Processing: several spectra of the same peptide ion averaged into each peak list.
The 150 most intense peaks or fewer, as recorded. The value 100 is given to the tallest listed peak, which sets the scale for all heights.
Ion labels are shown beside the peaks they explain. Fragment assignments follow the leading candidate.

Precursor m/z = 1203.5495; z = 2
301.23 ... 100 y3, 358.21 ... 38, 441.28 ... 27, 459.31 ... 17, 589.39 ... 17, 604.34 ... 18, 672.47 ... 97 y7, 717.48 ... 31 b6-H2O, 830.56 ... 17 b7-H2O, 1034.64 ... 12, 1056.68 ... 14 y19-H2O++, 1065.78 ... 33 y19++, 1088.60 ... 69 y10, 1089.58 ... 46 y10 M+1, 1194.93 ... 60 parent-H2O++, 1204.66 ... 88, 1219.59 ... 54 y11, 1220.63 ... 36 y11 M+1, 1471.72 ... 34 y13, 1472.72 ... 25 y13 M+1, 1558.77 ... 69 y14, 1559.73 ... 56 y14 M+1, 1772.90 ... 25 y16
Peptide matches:
1. YLDELTLSDHMWDDGNSLGPK (0.90)
Molecular formula: C105H156N26O37S
Share of listed intensity explained: 78%
Order not fixed by the main ion series: Y1-L2, D3-L5, T6-L7, D9-H10, W12-D14, G15-L18, G19-K21

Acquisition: The analysed material came from Zea mays. Fragmentation = HCD. Fragment masses are of low resolution, good to about 0.5 m/z.